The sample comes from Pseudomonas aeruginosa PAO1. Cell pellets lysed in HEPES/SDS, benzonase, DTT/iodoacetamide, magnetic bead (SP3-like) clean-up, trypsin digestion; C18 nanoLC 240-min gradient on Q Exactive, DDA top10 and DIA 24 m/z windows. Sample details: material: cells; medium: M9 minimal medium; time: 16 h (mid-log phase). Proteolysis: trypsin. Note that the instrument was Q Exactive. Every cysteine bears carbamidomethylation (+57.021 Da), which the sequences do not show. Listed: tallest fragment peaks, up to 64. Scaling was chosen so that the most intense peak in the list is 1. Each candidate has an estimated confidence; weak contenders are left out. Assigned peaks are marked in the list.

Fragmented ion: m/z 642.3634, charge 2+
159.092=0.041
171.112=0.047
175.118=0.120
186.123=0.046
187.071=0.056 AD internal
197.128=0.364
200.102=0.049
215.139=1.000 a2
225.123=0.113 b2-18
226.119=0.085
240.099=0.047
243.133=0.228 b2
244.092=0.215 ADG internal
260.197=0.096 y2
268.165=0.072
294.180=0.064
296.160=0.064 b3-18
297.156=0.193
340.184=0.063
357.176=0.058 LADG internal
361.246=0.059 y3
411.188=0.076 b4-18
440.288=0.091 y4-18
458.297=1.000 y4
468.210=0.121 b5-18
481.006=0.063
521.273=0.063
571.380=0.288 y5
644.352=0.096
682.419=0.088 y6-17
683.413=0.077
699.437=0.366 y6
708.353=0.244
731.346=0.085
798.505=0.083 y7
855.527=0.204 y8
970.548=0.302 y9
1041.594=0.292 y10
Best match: ELADGVQLPTLK
Est. probability: 99%
Also possible: nothing close
PTMs: none
Chemical formula: C57H98N14O19
Error: -0.8 ppm
Explained intensity: 73%
Backbone bonds with an ion: 9 of 11
Protein's organism: Pseudomonas aeruginosa
Observed mass: 1282.712 Da